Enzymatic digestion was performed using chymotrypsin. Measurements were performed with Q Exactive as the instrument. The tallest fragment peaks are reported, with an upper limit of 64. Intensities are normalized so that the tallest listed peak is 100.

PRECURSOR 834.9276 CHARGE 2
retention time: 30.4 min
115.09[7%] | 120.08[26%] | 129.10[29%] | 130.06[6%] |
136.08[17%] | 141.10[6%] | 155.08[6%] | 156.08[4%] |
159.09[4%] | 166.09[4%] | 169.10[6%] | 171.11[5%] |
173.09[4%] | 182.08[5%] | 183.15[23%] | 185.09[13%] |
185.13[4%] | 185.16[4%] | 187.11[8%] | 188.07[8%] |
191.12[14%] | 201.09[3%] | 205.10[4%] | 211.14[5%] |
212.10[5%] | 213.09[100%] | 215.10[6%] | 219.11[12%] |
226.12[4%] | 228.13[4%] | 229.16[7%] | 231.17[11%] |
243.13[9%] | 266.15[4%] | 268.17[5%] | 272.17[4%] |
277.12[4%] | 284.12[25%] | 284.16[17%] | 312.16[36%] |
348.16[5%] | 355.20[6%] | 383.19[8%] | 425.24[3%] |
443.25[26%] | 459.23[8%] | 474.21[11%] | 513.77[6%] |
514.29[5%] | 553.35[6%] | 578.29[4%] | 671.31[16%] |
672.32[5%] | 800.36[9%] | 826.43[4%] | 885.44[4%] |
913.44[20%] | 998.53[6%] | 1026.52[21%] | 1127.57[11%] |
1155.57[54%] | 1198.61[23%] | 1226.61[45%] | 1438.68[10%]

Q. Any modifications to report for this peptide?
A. No, none to report.

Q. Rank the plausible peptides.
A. SSQRPDELLEAPDVL
Estimated confidence: 99%

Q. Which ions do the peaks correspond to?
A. 231.17 = y2, 443.25 = y4, 514.29 = y5, 998.53 = y9, 459.23 = b4, 671.31 = b6, 800.36 = b7, 913.44 = b8, 1026.52 = b9, 513.77 = b9++, 1155.57 = b10, 578.29 = b10++, 1226.61 = b11, 1438.68 = b13, 425.24 = y4-H2O, 885.44 = a8, 1127.57 = a10, 1198.61 = a11, 284.12 = internal APD, 312.16 = internal PDV, 383.19 = internal APDV